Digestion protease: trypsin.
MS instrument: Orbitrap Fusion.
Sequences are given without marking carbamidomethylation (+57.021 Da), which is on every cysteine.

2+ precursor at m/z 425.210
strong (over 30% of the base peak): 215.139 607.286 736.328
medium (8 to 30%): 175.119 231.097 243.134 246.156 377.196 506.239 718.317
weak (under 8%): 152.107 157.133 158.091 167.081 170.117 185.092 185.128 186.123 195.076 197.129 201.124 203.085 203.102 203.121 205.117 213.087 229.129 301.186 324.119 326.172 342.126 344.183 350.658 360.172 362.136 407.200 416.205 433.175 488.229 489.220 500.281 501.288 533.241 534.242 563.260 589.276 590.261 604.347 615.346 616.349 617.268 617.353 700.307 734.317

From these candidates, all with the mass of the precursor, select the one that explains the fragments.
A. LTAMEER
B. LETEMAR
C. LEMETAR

LETEMAR, candidate B.

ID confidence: 0.99
Peak identities: y1-NH3 (158.091), y1 (175.119), internal-MA (203.085), internal-ET-CO (203.102), internal-ET-H2O (213.087), a2 (215.139), y2-NH3 (229.129), internal-ET (231.097), b2 (243.134), y2 (246.156), b3-H2O (326.172), b3 (344.183), y3-NH3 (360.172), internal-TEM (362.136), y3 (377.196), prec-H2O²⁺ (416.205), internal-TEMA (433.175), y4-H2O (488.229), y4 (506.239), y5-H2O (589.276), y5-NH3 (590.261), y5 (607.286), y6-H2O (718.317), y6 (736.328)